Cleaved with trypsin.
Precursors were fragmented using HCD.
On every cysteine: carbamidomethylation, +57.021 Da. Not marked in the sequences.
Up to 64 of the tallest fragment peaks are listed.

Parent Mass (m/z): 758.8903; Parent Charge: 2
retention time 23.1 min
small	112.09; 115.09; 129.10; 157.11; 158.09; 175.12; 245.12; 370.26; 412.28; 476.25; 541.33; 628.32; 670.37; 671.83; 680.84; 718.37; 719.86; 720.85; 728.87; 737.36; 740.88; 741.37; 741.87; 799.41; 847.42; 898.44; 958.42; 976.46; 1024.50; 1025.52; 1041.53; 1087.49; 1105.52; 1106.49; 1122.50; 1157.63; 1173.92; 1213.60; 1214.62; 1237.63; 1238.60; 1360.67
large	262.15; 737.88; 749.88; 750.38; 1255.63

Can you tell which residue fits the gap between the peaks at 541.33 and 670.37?
Between the peaks lies a gap of 129.04, matching glutamate (E), for which the residue mass is 129.04.

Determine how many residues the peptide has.
It contains 12 residues.

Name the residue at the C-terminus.
R, that is, arginine.

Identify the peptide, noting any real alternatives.
RVREEEIEVDSR - near certain

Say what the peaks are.
262.15 y2; 750.38 parent-NH3²⁺; 749.88 parent-H2O²⁺; 1255.63 b10; 1238.60 b10-NH3; 412.28 b3; 680.84 y11²⁺; 175.12 y1; 1237.63 b10-H2O; 476.25 y4; 157.11 y1-H2O; 1087.49 y9-H2O; 1360.67 y11; 628.32 b10²⁺; 976.46 y8; 847.42 y7; 1105.52 y9; 671.83 b11²⁺; 1041.53 b8; 112.09 imm. R-NH3; 158.09 y1-NH3; 1024.50 b8-NH3; 718.37 y6; 245.12 y2-NH3; 670.37 b5; 799.41 b6; 541.33 b4

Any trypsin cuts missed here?
Number missed: 2, directly after R1 and R3.

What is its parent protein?
Nucleolar and coiled-body phosphoprotein 1 (NOLC1, Q14978), residues 627 to 638.